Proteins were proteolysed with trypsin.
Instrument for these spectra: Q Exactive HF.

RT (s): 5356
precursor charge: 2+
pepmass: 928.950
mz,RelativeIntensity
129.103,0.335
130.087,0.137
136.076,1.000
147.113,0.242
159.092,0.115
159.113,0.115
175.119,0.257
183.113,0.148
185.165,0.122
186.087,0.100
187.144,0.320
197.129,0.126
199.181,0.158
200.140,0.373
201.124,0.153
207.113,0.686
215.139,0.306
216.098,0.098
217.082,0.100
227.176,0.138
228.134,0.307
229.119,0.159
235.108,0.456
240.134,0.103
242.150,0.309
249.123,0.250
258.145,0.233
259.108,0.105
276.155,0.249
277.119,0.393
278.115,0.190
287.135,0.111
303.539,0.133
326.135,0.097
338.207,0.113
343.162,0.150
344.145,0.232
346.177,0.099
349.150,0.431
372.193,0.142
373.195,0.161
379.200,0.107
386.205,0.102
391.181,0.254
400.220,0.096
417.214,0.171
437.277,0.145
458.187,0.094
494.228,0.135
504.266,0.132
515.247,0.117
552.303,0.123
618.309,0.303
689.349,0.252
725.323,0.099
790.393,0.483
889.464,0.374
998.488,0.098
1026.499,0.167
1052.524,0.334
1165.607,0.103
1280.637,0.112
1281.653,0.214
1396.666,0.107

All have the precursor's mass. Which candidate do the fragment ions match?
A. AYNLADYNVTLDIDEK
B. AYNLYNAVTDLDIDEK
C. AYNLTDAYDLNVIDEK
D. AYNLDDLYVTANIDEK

Answer: D

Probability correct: 99%
Ions assigned:
| m/z | ion |
|---|---|
| 129.103 | y1-H2O |
| 130.087 | y1-NH3 |
| 136.076 | immonium Y |
| 147.113 | y1 |
| 183.113 | VT-H2O internal |
| 186.087 | AN internal |
| 200.140 | NL-CO internal |
| 201.124 | VT internal |
| 207.113 | a2 |
| 228.134 | NL internal |
| 229.119 | LD internal |
| 235.108 | b2 |
| 258.145 | y2-H2O |
| 276.155 | y2 |
| 278.115 | YN internal |
| 287.135 | TAN internal |
| 343.162 | NLD internal |
| 344.145 | LDD internal |
| 349.150 | b3 |
| 386.205 | VTAN internal |
| 391.181 | y3 |
| 400.220 | TANI internal |
| 458.187 | NLDD internal |
| 504.266 | y4 |
| 618.309 | y5 |
| 689.349 | y6 |
| 790.393 | y7 |
| 889.464 | y8 |
| 1052.524 | y9 |
| 1165.607 | y10 |
| 1280.637 | y11 |